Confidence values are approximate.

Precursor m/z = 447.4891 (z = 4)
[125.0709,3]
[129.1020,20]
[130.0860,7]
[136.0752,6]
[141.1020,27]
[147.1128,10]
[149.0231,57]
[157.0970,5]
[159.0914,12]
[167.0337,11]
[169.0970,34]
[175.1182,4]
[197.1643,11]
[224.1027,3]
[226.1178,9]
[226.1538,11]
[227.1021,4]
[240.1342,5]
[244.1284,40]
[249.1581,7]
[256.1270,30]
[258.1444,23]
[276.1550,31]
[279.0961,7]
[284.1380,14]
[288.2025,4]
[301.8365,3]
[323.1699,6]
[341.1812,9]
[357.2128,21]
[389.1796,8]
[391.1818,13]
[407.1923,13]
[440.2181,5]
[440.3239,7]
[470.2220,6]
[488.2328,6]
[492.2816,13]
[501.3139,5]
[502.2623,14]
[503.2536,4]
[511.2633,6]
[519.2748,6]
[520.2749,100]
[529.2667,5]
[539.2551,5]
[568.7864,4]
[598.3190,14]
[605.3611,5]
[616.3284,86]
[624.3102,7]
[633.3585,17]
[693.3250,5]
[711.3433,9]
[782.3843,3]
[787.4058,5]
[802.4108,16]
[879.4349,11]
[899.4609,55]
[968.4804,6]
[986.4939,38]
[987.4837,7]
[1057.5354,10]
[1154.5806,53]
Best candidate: KDYLIPASPWPKDEK 0.99
PTMs: none | Molecular formula: C84H127N19O24 | Share of listed intensity explained: 79% | Bond coverage: 13 of 14 | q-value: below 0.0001 | Protein match: S-adenosyl-L-methionine-dependent methyltransferase (SMACR_06301, A0A8S8Z9E5) | Taxon: Sordaria macrospora
Annotation:
ion	m/z
y_1	147.1128
y_2	276.1550
y_3	391.1818
y_4	519.2748
y_5	616.3284
y_6	802.4108
y_7	899.4609
y_8	986.4939
y_9	1057.5354
y_9^2	529.2667
y_10	1154.5806
b_2	244.1284
b_3	407.1923
b_4	520.2749
b_5	633.3585
y_1-H2O	129.1020
y_1-NH3	130.0860
y_2-H2O	258.1444
y_5-H2O	598.3190
y_8-H2O	968.4804
y_10-H2O^2	568.7864
b_2-H2O	226.1178
b_2-NH3	227.1021
b_3-H2O	389.1796
b_4-H2O	502.2623
b_4-NH3	503.2536
a_4	492.2816
a_5	605.3611
PA-CO internal	141.1020
PA internal	169.0970
PK internal	226.1538
PAS internal	256.1270
DY internal	279.0961
PW internal	284.1380
PKD internal	341.1812
PKDE internal	470.2220
PWPKD internal	624.3102
imm(Y)	136.0752
imm(W)	159.0914

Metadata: Sample origin: Sordaria macrospora. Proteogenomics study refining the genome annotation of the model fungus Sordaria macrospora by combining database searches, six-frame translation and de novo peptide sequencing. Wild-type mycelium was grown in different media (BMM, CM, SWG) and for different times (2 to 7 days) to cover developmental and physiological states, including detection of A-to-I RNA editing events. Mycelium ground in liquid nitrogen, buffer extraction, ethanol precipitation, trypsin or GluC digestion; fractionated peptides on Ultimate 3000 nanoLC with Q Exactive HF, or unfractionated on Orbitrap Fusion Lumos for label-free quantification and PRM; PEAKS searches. Recorded for this sample: strain: R19027 (wild type); genotype: wild type; genome: PRJNA391581; material: mycelium; time: 7 days; medium: BMM liquid medium; method: trypsin digestion, pH 8. Peptides were generated by digestion with trypsin.